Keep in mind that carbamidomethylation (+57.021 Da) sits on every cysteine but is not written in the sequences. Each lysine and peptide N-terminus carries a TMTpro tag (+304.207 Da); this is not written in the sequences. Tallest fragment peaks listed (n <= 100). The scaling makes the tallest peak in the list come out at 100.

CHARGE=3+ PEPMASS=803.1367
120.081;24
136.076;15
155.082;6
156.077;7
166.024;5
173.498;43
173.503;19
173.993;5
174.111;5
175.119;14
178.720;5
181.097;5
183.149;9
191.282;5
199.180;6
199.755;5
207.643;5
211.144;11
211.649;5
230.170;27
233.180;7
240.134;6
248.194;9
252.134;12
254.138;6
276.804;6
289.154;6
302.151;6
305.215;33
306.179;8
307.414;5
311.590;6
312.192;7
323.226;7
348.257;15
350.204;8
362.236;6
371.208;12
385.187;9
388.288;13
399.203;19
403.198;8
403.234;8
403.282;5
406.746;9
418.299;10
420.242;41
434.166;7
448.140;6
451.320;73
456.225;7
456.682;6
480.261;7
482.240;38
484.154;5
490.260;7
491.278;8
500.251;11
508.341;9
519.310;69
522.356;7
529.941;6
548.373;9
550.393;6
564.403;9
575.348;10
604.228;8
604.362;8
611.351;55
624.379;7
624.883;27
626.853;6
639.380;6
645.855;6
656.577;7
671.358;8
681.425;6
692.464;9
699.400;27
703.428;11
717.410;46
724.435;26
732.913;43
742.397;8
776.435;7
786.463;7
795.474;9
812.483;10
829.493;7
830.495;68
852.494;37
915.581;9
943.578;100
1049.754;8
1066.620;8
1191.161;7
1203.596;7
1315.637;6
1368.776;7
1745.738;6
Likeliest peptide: DVPTILPPGFTIGAICK
Match probability: 0.99
Modified residues: only the fixed ones
Calculated monoisotopic mass: 2406.3842 Da
Explained intensity: 55%
Protein's organism: Rattus norvegicus
Measured neutral mass: 2406.388 Da
Peak annotations:
  451.320 y1
  611.351 y2
  306.179 y2 2+
  724.435 y3
  795.474 y4
  852.494 y5
  1066.620 y7
  732.913 y11 2+
  420.242 b1
  519.310 b2
  717.410 b4
  830.495 b5
  943.578 b6
  626.853 y9-H2O 2+
  699.400 b4-H2O
  812.483 b5-H2O
  915.581 a6
  155.082 int(PG)
  183.149 int(LP-CO)
  211.144 int(LP)
  252.134 int(PPG)
  302.151 int(PGF)
  312.192 int(PTI)
  399.203 int(PPGF)
  403.198 int(PGFT)
  500.251 int(PPGFT)
  120.081 imm(F)
  305.215 whole tag

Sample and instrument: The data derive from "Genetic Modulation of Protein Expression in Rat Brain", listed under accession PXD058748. The analysed material came from Rattus norvegicus. The sample: material: whole brain. The proteins were cleaved with trypsin. Tandem mass spectra were obtained on Orbitrap Fusion by means of HCD fragmentation.